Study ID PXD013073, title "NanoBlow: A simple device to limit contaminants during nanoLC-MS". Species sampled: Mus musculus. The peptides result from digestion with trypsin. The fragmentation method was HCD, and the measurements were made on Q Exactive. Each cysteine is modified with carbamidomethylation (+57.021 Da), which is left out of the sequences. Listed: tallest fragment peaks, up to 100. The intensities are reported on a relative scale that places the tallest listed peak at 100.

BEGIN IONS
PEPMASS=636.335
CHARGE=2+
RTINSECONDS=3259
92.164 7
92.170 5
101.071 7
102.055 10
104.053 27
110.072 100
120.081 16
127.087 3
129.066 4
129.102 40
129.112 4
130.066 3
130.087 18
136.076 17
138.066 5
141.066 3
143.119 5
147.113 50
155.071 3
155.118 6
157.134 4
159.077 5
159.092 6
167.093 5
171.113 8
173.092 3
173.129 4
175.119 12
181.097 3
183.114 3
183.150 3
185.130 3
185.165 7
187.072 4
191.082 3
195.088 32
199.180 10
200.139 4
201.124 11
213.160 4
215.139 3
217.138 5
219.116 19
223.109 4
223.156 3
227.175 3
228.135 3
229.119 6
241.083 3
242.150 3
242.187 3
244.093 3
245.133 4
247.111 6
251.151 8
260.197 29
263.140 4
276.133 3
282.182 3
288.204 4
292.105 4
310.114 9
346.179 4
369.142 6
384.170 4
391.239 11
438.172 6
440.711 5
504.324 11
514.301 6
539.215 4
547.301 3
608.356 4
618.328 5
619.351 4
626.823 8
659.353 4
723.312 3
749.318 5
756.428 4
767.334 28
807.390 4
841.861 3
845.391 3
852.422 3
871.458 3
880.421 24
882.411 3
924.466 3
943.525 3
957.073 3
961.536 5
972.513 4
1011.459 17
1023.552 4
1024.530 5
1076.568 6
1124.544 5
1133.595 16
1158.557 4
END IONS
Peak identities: 101.071 = int GA-CO, 104.053 = immonium M, 110.072 = immonium H, 129.066 = int GA, 129.102 = y(1)-H2O, 130.087 = y(1)-NH3, 147.113 = y(1), 167.093 = a(2), 173.092 = int AT, 195.088 = b(2), 201.124 = int LD-CO, 215.139 = int TL, 217.138 = int IM-CO, 229.119 = int LD, 242.187 = y(2)-H2O, 244.093 = int DGA, 245.133 = int IM, 260.197 = y(2), 292.105 = b(3)-H2O, 310.114 = b(3), 384.170 = b(8)++, 391.239 = y(3), 438.172 = b(5), 440.711 = b(9)++, 504.324 = y(4), 539.215 = b(6), 619.351 = y(5), 626.823 = parent-H2O++, 749.318 = b(8)-H2O, 767.334 = b(8), 852.422 = a(9), 880.421 = b(9), 943.525 = y(9)-H2O, 961.536 = y(9), 1011.459 = b(10), 1076.568 = y(10), 1124.544 = b(11), 1133.595 = y(11)
First choice: HGDGATLDIMLK picked at isotope +1 - 90%
Monoisotopic mass: 1269.6387 Da | Intensity explained: 63% | Neutral mass: 1270.655 Da (M+1 peak) | Residues the ladder does not order: G4-A5